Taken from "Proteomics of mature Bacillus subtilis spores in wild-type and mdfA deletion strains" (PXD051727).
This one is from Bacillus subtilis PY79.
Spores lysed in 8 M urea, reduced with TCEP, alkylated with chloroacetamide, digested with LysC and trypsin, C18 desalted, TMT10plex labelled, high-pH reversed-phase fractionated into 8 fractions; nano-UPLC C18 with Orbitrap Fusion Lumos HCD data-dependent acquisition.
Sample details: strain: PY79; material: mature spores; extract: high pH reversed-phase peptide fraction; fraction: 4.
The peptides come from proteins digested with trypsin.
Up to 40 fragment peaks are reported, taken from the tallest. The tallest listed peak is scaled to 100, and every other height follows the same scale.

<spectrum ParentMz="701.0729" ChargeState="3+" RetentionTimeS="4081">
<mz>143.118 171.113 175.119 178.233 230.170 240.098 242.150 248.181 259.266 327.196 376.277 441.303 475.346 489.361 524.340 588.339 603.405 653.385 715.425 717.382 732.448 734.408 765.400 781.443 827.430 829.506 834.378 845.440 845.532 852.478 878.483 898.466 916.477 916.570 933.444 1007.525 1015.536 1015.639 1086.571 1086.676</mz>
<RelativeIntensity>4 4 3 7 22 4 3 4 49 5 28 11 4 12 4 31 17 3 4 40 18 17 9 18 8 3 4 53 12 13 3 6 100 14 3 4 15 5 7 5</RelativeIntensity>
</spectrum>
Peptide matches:
1) [TMT6plex]-K[Acetyl]GMEQAVAVAIENLK[TMT6plex] (confidence 90%)
Mods: a TMT 6/10/11-plex tag on the N-terminus, acetylation on K1 and a TMT 6/10/11-plex tag on K15; Precursor error: -2.4 ppm; Share of listed intensity explained: 67%; Cleavages seen: 12 of 14; Precursor neutral mass: 2100.197 Da; Order taken from the database: K1-M3
Annotated peaks: 143.118 is immonium K(ac), 171.113 is AV internal, 230.170 is tag ion, 242.150 is AVA internal, 376.277 is y1, 489.361 is y2, 588.339 is b3, 603.405 is y3, 715.425 is y4-NH3, 717.382 is b4, 732.448 is y4, 827.430 is b5-H2O, 845.440 is b5, 845.532 is y5, 898.466 is b6-H2O, 916.477 is b6, 916.570 is y6, 1015.639 is y7, 1086.676 is y8